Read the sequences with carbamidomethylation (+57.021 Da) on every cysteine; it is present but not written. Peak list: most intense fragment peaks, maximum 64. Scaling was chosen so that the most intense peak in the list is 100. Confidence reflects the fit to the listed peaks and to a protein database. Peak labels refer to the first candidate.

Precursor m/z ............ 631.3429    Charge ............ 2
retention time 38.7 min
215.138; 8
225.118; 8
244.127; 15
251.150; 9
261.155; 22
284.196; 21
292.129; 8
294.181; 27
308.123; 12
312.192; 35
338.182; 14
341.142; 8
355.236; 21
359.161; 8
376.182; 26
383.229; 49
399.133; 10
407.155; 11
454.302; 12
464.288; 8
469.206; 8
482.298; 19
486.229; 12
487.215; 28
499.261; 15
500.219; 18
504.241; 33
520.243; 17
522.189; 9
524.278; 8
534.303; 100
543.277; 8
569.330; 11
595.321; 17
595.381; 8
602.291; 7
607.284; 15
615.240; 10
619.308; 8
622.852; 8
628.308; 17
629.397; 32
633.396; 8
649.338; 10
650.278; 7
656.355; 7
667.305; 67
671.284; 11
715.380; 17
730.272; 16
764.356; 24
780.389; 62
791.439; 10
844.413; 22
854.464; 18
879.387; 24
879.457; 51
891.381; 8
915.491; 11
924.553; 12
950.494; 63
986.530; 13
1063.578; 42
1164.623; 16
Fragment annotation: int TI = 215.138 | y2-NH3+ = 244.127 | y2+ = 261.155 | a3+ = 284.196 | int YQ = 292.129 | b3-H2O+ = 294.181 | b3+ = 312.192 | a4+ = 355.236 | y3+ = 376.182 | b4+ = 383.229 | int YQD = 407.155 | a5+ = 454.302 | b5-H2O+ = 464.288 | b5+ = 482.298 | y4-H2O+ = 486.229 | y4-NH3+ = 487.215 | y4+ = 504.241 | int LYQD = 520.243 | b6+ = 595.381 | y5-NH3+ = 650.278 | y5+ = 667.305 | y6+ = 780.389 | y7+ = 879.457 | y8+ = 950.494 | y9+ = 1063.578 | y10+ = 1164.623
Shortlist:
  PTIAVLYQDNK (prob. 0.99)
Theoretical neutral mass: 1260.6714 Da; Bond coverage: 9 of 10; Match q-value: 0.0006; Neutral mass: 1260.671 Da

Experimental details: The sample comes from Arabidopsis thaliana. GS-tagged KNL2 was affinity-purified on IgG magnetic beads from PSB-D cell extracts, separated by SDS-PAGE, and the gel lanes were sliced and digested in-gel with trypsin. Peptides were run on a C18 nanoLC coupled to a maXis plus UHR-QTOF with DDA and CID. The sample: extract: IgG bead affinity purification, in-gel tryptic digest. The peptides result from digestion with trypsin. Mass spectrometer: maXis.